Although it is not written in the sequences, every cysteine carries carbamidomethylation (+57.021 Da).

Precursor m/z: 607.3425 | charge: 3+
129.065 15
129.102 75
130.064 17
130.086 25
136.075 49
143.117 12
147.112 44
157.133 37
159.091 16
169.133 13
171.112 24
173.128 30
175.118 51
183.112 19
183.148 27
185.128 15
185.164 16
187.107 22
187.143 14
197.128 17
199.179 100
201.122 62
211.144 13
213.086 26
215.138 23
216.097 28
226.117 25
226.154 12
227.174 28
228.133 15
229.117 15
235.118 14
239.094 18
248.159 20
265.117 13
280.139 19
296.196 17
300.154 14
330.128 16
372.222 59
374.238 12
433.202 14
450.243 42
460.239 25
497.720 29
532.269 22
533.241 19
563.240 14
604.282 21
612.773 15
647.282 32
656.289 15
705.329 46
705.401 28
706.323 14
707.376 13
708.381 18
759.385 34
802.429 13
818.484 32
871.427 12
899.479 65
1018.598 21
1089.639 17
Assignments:
m/z 129.102: y1-H2O
m/z 130.086: y1-NH3
m/z 147.112: y1
m/z 199.179: a2
m/z 227.174: b2
m/z 372.222: y3
m/z 705.401: y6
m/z 818.484: y7
m/z 871.427: b9-H2O
m/z 1018.598: y9
m/z 1089.639: y10
Sequences that fit:
  IINTASMASLIVPHPQK (confidence 90%)
Precursor error: +1.7 ppm; Explained intensity: 27%; Bonds covered: 7 of 16; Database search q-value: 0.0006; Protein's organism: Sparus aurata

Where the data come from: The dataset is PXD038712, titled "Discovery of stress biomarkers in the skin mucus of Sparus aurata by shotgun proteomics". Sample: Sparus aurata. Sample details: material: skin mucus; treatment: hypoxia. The digestion used trypsin. Run on Q Exactive.